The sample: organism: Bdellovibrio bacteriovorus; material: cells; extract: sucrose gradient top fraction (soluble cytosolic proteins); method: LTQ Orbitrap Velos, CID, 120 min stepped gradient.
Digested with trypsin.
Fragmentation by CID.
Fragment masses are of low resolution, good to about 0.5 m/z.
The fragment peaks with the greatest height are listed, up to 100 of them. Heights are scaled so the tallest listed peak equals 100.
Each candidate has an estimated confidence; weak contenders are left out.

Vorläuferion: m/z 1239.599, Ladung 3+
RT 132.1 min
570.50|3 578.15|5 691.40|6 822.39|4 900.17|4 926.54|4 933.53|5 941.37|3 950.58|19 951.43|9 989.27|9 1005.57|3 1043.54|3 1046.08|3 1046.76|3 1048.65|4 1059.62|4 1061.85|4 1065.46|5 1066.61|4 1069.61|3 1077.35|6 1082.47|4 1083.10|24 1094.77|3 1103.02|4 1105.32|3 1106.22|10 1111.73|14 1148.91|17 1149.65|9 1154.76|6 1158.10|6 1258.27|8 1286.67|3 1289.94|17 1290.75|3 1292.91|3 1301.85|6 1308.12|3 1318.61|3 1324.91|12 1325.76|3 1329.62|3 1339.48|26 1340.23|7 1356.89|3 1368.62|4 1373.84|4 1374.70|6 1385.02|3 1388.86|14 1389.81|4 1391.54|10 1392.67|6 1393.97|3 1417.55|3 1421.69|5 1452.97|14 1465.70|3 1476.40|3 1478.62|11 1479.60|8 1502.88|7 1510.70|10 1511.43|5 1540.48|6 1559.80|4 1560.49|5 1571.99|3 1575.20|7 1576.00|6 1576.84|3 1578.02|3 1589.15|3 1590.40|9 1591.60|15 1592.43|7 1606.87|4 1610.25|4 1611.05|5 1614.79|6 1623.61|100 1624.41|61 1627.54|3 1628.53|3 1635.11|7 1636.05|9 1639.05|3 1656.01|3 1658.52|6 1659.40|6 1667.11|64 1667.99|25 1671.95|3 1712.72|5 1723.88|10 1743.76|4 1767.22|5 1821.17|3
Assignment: IASLSPEDQVVVM[Oxidation]QNLRQTLSYYDQMLNEC[Carbamidomethyl]R
Probability correct: 99%
Other contenders: none
PTMs: oxidation on M13 and carbamidomethylation on C30
Calculated monoisotopic mass: 3715.7644 Da
Explained intensity: 45%
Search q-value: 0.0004
Protein match: Iron-containing redox enzyme family protein (Bd2464, Q6MKD5)
Position in protein: 174-204
Organism: Bdellovibrio bacteriovorus
Order not fixed by the main ion series: I1-S3, P6-E7, V12-L16, R17-T19, N28-R31
Assignments: 1623.61 [y26^2] | 1667.11 [y27^2] | 1339.48 [y21^2] | 950.58 [y7] | 1289.94 [y20^2] | 1591.60 [y12] | 1388.86 [y22^2] | 1452.97 [y23^2] | 1478.62 [y11] | 1510.70 [y24^2] | 1391.54 [y10] | 989.27 [y15^2] | 1149.65 [y28^3] | 951.43 [y7 iso1] | 1479.60 [y11 iso1] | 1592.43 [y12 iso1] | 1392.67 [y10 iso1] | 691.40 [y5] | 1065.46 [y8] | 578.15 [y4] | 1066.61 [y8 iso1] | 822.39 [y6] | 1368.62 [b13-17] | 941.37 [b9]